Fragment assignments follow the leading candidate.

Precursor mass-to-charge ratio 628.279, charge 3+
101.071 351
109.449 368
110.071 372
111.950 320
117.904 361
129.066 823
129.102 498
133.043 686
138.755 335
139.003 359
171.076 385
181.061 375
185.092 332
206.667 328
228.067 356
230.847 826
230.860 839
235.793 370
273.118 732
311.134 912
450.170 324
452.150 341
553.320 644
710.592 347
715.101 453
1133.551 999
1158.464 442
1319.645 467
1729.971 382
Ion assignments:
y8	1133.551
b3	273.118
imm(C(cam))	133.043
y4	553.320
y10	1319.645
imm(H)	110.071
imm(Q)	101.071
First choice: TNGMC[Carbamidomethyl]SVC[Carbamidomethyl]YKEHLQR
Est. probability: 0.90
Formula: C76H123N25O25S3 | Monoisotopic mass: 1881.8284 Da | Matched intensity: 30% | Neutral mass: 1881.815 Da

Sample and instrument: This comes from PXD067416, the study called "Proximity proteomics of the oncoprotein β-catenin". Organism(s): Homo sapiens. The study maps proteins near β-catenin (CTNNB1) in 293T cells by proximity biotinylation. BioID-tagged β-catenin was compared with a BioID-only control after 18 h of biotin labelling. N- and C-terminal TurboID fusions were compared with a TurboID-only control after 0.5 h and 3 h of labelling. Proteolytic enzyme: trypsin. Fragmentation was carried out by HCD, with LTQ Orbitrap Velos as the instrument.